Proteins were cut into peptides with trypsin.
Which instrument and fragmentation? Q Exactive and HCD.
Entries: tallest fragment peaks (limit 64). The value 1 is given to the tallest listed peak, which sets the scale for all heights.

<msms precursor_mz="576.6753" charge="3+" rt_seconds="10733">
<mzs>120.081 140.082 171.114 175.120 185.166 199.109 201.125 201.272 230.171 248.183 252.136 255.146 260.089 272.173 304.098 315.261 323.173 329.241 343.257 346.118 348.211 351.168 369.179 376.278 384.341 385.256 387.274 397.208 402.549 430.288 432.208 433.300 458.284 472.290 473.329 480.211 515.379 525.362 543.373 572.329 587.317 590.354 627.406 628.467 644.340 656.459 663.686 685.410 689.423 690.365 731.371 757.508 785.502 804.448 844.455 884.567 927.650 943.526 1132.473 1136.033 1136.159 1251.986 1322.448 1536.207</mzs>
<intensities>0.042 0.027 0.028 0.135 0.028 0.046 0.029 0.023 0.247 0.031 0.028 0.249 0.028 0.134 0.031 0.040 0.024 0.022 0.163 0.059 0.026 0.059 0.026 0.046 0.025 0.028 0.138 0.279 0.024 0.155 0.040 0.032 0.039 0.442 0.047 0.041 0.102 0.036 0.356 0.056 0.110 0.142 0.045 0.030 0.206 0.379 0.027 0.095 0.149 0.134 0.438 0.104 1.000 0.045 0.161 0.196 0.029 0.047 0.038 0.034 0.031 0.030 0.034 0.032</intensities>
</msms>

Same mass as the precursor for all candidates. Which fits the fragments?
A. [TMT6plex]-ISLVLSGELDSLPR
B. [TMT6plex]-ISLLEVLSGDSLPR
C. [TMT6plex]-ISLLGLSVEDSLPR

Candidate B. b and y ions with a match: 8 for A, 15 for B and 9 for C.

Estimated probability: 99%
Fragment assignments: {"y1": 175.120, "int(SL)": 201.125, "cleaved tag": 230.171, "y2-NH3": 255.146, "int(SGD)": 260.089, "y2": 272.173, "a1": 315.261, "b1": 343.257, "y3": 385.256, "b2": 430.288, "y4": 472.290, "a3": 515.379, "b3-H2O": 525.362, "b3": 543.373, "y5": 587.317, "a4": 628.467, "y6": 644.340, "b4": 656.459, "y7": 731.371, "a5": 757.508, "b5": 785.502, "y8": 844.455, "b6": 884.567, "y9": 943.526}